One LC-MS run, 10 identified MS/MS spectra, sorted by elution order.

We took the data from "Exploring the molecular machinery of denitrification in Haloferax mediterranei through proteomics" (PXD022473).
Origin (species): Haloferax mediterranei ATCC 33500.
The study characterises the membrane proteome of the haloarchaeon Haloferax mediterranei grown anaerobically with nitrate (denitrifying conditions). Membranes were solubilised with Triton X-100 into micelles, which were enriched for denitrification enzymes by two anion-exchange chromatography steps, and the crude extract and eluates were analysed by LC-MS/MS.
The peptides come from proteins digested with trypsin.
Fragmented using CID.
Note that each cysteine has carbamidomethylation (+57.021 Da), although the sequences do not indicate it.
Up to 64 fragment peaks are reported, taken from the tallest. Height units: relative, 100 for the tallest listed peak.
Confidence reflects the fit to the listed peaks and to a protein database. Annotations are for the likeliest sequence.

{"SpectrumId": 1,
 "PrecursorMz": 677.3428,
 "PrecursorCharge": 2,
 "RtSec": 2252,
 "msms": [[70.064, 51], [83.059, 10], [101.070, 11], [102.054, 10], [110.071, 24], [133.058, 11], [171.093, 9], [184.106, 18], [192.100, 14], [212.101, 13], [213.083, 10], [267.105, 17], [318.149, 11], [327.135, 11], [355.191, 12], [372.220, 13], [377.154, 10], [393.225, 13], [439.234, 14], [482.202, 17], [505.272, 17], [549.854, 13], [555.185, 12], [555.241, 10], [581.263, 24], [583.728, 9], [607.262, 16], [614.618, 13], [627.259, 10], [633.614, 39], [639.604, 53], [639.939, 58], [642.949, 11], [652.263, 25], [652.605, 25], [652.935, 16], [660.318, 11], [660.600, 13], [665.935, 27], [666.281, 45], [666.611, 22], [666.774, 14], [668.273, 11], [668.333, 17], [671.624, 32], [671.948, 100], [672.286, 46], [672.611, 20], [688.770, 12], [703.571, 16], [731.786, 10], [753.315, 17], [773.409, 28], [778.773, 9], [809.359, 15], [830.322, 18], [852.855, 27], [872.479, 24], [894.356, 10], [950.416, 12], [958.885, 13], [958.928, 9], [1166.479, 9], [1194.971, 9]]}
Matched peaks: {"773.409": "y6", "872.479": "y7", "505.272": "y8 2+", "581.263": "b6", "668.333": "parent-H2O 2+", "102.054": "imm E", "110.071": "imm H"}
Best match: GGTEHVINELER (prob. 90%)
Mass error: +1.9 ppm | Precursor neutral mass: 1352.671 Da | Residues the ladder does not order: G1-E4, I7-R12

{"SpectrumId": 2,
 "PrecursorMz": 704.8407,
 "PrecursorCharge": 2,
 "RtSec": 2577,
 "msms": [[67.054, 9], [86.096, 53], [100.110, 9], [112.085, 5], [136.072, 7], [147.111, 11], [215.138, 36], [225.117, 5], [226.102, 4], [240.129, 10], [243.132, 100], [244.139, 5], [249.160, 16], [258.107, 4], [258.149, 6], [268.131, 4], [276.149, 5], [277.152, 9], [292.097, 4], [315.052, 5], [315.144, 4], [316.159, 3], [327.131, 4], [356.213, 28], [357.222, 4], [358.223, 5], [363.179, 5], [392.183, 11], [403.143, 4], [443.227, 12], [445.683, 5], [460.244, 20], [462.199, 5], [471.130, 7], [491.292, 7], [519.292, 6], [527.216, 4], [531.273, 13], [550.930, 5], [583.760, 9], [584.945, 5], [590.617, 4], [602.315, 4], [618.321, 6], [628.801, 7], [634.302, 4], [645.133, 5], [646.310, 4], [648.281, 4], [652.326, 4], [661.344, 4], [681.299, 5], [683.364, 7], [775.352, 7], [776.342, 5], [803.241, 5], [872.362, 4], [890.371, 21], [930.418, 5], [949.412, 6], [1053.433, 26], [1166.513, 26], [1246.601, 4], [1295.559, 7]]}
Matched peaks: {"147.111": "y1", "276.149": "y2", "363.179": "y3", "460.244": "y4", "531.273": "y5", "646.310": "y6", "775.352": "y7", "890.371": "y8", "445.683": "y8 2+", "1053.433": "y9", "527.216": "y9 2+", "1166.513": "y10", "583.760": "y10 2+", "1295.559": "y11", "648.281": "y11 2+", "243.132": "b2", "356.213": "b3", "634.302": "b5", "949.412": "b8", "258.149": "y2-H2O", "315.144": "y6-NH3 2+", "872.362": "y8-H2O", "215.138": "a2", "249.160": "internal LY-CO", "277.152": "internal LY", "86.096": "imm L/I", "136.072": "imm Y"}
Best match: IELYDEDAPSEK (prob. 90%)
Mass error: +18.7 ppm | Protein match: Dimethyl sulfoxide reductase (dmsA, I3R6N6) | Precursor neutral mass: 1407.667 Da | Residues the ladder does not order: none

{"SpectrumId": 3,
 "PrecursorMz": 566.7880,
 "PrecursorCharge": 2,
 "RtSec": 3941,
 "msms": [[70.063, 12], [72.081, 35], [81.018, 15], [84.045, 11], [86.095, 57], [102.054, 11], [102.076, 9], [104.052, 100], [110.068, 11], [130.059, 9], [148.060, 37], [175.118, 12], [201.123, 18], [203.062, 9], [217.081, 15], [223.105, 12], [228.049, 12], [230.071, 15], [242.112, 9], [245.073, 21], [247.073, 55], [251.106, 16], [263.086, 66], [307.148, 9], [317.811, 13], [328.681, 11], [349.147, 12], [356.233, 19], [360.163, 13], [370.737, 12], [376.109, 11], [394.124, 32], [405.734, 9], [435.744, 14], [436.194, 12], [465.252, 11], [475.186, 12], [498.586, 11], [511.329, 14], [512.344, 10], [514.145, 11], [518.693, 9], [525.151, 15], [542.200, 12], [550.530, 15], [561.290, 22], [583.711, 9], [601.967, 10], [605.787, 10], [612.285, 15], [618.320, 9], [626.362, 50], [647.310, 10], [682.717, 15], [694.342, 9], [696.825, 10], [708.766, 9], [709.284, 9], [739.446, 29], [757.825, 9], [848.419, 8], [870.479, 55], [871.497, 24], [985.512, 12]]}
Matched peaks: {"148.060": "y1", "263.086": "y2", "394.124": "y3", "511.329": "b5", "626.362": "b6", "739.446": "b7", "870.479": "b8", "435.744": "b8 2+", "985.512": "b9", "245.073": "y2-H2O", "376.109": "y3-H2O", "247.073": "internal MD", "475.186": "internal DLMD", "84.045": "imm E-H2O", "86.095": "imm L/I", "102.054": "imm E", "104.052": "imm M"}
Best match: RAIGIDLMDE (prob. 99%)
Mass error: +1.8 ppm | Protein match: A-type ATP synthase subunit F (atpF, I3R1D0) | Precursor neutral mass: 1131.561 Da | Residues the ladder does not order: R1-I5

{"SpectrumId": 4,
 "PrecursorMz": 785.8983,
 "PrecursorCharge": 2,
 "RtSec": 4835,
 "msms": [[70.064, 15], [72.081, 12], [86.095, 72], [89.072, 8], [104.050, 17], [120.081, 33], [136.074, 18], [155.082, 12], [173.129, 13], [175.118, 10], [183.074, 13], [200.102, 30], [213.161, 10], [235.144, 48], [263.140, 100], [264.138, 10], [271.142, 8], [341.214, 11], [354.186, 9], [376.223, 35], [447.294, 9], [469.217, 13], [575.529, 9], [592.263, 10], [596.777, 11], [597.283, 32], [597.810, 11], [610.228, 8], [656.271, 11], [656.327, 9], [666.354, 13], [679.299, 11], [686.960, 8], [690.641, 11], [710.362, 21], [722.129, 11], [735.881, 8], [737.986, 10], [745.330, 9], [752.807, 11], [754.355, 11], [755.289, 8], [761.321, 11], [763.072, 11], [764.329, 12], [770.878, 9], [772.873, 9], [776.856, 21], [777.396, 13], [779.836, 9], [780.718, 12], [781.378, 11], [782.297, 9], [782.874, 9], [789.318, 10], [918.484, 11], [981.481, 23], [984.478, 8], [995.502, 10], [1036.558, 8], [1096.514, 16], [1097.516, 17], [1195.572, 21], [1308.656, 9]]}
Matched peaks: {"175.118": "y1", "469.217": "y3", "597.283": "y5", "710.362": "y6", "981.481": "y9", "1096.514": "y10", "1195.572": "y11", "1308.656": "y12", "263.140": "b2", "376.223": "b3", "235.144": "a2", "777.396": "parent-NH3 2+", "213.161": "internal IV", "72.081": "imm V", "86.095": "imm L/I", "136.074": "imm Y", "1097.516": "y10 isotope"}
Best match: VYIVDGDVIGAMYR (prob. 99%)
Mass error: -2.6 ppm | Protein match: 30S ribosomal protein S6--L-glutamate ligase (HFX_2828, I3R8E0) | Precursor neutral mass: 1569.782 Da | Residues the ladder does not order: V1-Y2, G6-V8, G10-A11, M12-Y13

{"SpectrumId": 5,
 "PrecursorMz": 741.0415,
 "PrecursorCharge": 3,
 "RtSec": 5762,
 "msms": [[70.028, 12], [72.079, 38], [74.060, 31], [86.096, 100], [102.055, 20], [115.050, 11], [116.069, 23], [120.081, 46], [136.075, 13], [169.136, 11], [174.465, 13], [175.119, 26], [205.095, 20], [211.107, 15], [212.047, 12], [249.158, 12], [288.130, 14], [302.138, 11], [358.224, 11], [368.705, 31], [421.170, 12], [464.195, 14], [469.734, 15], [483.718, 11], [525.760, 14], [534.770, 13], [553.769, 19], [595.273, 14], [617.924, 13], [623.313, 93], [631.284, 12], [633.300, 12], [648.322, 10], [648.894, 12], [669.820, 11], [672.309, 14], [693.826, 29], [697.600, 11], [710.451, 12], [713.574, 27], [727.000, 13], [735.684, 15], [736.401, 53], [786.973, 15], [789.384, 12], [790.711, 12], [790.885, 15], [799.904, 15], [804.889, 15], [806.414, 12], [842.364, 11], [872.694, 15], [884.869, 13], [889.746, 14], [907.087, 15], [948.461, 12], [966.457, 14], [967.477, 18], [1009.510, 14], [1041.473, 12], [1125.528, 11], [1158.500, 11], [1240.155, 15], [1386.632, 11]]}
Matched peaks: {"175.119": "y1", "623.313": "y5", "736.401": "y6", "368.705": "y6 2+", "966.457": "b9", "1386.632": "b13", "693.826": "b13 2+", "799.904": "b15 2+", "211.107": "b2-H2O", "631.284": "b6-H2O", "948.461": "b9-H2O", "553.769": "b11-H2O 2+", "790.885": "b15-H2O 2+", "102.055": "a1", "421.170": "internal TGFD", "72.079": "imm V", "74.060": "imm T", "86.096": "imm L/I", "120.081": "imm F", "136.075": "imm Y"}
Best match: EVGPHEFGITGFDVLGYEVR (prob. 90%)
Mass error: +7.9 ppm | Protein match: MBL fold metallo-hydrolase (elaC, I3R891) | Precursor neutral mass: 2220.103 Da | Residues the ladder does not order: E1-I9, T10-D13, G16-V19

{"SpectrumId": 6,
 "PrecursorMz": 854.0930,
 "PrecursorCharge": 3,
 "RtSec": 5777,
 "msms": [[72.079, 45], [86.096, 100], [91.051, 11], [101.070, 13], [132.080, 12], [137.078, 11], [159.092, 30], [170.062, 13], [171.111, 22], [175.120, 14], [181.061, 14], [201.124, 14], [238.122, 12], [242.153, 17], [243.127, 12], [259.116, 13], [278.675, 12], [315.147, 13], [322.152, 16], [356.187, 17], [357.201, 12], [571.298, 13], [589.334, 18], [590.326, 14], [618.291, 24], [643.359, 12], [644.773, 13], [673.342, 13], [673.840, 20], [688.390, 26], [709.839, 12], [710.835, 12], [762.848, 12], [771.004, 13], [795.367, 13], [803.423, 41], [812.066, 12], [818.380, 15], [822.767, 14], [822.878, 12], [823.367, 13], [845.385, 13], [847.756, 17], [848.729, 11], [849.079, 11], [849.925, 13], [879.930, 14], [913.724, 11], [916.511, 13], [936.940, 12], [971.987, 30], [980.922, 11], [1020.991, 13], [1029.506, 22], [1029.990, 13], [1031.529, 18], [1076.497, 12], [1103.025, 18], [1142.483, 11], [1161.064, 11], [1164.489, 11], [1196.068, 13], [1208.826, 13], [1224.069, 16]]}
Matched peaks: {"175.120": "y1", "589.334": "y5", "688.390": "y6", "803.423": "y7", "916.511": "y8", "1031.529": "y9", "673.342": "y11 2+", "879.930": "y14 2+", "971.987": "y16 2+", "1029.506": "y17 2+", "1103.025": "y18 2+", "1224.069": "y21 2+", "171.111": "b2", "242.153": "b3", "356.187": "b4", "618.291": "b6", "822.878": "b14 2+", "936.940": "b16 2+", "571.298": "y10-H2O 2+", "1020.991": "y17-NH3 2+", "201.124": "internal VT", "315.147": "internal WQ", "322.152": "internal PSH", "72.079": "imm V", "86.096": "imm L/I", "101.070": "imm Q", "159.092": "imm W", "673.840": "y11 2+ isotope"}
Best match: IGANFDPSHLYWQDIDVTEAIR (prob. 99%)
Mass error: +6.9 ppm | Protein match: AP-endonuclease/AP-lyase / DNA-(Apurinic or apyrimidinic site) lyase (HFX_2720, I3R838) | Precursor neutral mass: 2559.257 Da | Residues the ladder does not order: P7-S8, H9-Y11, W12-Q13, T18-I21

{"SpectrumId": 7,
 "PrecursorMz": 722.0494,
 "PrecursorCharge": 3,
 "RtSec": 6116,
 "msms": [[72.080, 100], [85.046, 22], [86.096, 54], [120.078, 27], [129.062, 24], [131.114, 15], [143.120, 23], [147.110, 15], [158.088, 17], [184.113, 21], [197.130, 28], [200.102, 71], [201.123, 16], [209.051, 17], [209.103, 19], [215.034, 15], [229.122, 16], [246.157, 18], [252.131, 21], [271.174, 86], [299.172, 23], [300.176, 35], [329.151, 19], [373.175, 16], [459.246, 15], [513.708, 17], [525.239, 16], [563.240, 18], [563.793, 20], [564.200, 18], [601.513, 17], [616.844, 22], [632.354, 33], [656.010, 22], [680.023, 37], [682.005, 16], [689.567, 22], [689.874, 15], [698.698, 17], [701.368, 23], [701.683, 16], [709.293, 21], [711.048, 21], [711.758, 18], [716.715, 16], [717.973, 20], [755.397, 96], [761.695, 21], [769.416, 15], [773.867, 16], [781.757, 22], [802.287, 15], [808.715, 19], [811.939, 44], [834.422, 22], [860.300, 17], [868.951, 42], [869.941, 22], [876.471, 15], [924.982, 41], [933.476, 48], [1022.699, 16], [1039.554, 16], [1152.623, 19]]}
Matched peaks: {"246.157": "y2", "632.354": "y6", "769.416": "y7", "1039.554": "y10", "1152.623": "y11", "755.397": "y14 2+", "811.939": "y15 2+", "868.951": "y16 2+", "933.476": "y17 2+", "200.102": "b3", "299.172": "b4", "459.246": "y4-NH3", "924.982": "y17-NH3 2+", "525.239": "b6-NH3", "271.174": "a4", "72.080": "imm V", "86.096": "imm L/I"}
Best match: AGAVENLDEIIQAAHGVMVAR (prob. 99%)
Mass error: +7.3 ppm | Protein match: Pyruvate kinase (pyk, I3R2N6) | Precursor neutral mass: 2163.126 Da | Residues the ladder does not order: A1-A3, D8-I10, Q12-A14, G16-V19, A20-R21

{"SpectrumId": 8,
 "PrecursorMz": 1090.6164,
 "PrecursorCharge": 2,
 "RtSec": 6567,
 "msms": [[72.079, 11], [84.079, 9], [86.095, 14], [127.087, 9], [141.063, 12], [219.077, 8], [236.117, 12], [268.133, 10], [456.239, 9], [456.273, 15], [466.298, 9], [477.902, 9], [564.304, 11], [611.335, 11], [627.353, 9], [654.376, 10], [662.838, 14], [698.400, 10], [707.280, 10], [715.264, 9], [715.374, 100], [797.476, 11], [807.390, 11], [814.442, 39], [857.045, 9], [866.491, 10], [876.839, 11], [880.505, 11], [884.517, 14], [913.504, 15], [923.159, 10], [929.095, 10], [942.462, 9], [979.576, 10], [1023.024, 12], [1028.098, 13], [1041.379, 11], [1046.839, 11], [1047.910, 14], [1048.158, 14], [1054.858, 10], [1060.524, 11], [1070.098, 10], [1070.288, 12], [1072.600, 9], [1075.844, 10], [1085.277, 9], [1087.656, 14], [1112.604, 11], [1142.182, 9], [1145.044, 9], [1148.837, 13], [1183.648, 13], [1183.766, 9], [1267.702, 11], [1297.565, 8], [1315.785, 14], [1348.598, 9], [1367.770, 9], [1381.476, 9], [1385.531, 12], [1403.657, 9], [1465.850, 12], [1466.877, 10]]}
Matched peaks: {"715.374": "y6", "814.442": "y7", "913.504": "y8", "1112.604": "y10", "1183.648": "y11", "698.400": "b7", "797.476": "b8", "884.517": "b9", "1267.702": "b13", "1465.850": "b15", "866.491": "b9-H2O", "979.576": "b10-H2O", "72.079": "imm V", "86.095": "imm L/I"}
Best match: VVDTLGLVSLAQAVVPESVQR (prob. 90%)
Mass error: -1.4 ppm | Protein match: Type I phosphodiesterase/nucleotide pyrophosphatase (HFX_1586, I3R4Y2) | Precursor neutral mass: 2179.218 Da | Residues the ladder does not order: V1-L7, Q12-A13, P16-R21

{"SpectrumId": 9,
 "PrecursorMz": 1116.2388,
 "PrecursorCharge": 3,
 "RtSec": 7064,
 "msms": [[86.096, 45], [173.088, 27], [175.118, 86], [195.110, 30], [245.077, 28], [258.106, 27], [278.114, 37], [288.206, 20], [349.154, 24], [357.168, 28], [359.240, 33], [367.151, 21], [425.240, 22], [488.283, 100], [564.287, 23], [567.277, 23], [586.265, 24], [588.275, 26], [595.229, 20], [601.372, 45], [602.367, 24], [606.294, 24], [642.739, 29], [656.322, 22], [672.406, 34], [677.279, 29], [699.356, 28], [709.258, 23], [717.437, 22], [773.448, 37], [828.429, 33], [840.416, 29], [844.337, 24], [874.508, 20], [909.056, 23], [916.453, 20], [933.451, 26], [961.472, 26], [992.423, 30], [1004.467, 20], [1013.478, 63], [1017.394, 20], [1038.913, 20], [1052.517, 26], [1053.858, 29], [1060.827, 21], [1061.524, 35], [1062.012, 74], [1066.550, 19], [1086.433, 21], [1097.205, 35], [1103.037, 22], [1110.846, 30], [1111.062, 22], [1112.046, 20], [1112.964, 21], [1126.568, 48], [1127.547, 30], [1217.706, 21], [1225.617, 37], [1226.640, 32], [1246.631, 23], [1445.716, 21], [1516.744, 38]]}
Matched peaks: {"175.118": "y1", "288.206": "y2", "359.240": "y3", "488.283": "y4", "601.372": "y5", "672.406": "y6", "773.448": "y7", "874.508": "y8", "1445.716": "y13", "1516.744": "y14", "840.416": "y15 2+", "961.472": "y18 2+", "1061.524": "y20 2+", "1111.062": "y21 2+", "656.322": "b6", "1013.478": "b9", "1126.568": "b10", "1225.617": "b11", "1052.517": "y20-H2O 2+", "245.077": "internal DE", "258.106": "internal EQ", "278.114": "internal NY", "86.096": "imm L/I"}
Best match: AEVQDIDEIIVSLGANYAAEQDQTTAIEALR (prob. 90%)
Mass error: +11.0 ppm | Protein match: Prefoldin subunit alpha (pfdA, I3R0W2) | Precursor neutral mass: 3345.695 Da | Residues the ladder does not order: A1-I6, D7-I9, S12-L13, G14-N16, A19-Q23

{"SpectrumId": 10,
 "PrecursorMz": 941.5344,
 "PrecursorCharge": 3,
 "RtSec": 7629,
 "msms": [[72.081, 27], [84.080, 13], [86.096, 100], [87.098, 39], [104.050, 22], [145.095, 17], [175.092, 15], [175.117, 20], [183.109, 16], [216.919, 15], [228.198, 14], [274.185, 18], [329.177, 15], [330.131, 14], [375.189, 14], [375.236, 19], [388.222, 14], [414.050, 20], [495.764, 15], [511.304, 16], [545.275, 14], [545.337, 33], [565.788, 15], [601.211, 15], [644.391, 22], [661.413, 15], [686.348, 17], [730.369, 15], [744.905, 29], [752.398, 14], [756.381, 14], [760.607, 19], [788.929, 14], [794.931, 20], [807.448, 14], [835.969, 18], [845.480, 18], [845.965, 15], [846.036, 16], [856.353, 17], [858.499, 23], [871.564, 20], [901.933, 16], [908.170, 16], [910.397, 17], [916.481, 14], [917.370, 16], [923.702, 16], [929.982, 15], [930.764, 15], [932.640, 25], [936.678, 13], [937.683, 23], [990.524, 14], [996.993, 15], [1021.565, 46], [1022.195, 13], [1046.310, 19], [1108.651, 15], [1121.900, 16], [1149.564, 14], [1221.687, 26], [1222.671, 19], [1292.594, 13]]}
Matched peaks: {"175.117": "y1", "274.185": "y2", "375.236": "y3", "545.337": "y5", "858.499": "y8", "1021.565": "y9", "1221.687": "y11", "661.413": "b6", "990.524": "b9", "495.764": "b9 2+", "744.905": "b15 2+", "565.788": "b11-H2O 2+", "835.969": "b17-H2O 2+", "330.131": "internal VDD", "72.081": "imm V", "86.096": "imm L/I"}
Best match: ITHLPVVDDGTAVGILSLYDVVGLTVR (prob. 90%)
Mass error: +7.9 ppm | Precursor neutral mass: 2821.581 Da | Residues the ladder does not order: I1-V6, V7-D9, G10-I15, S17-L18, D20-V22, G23-L24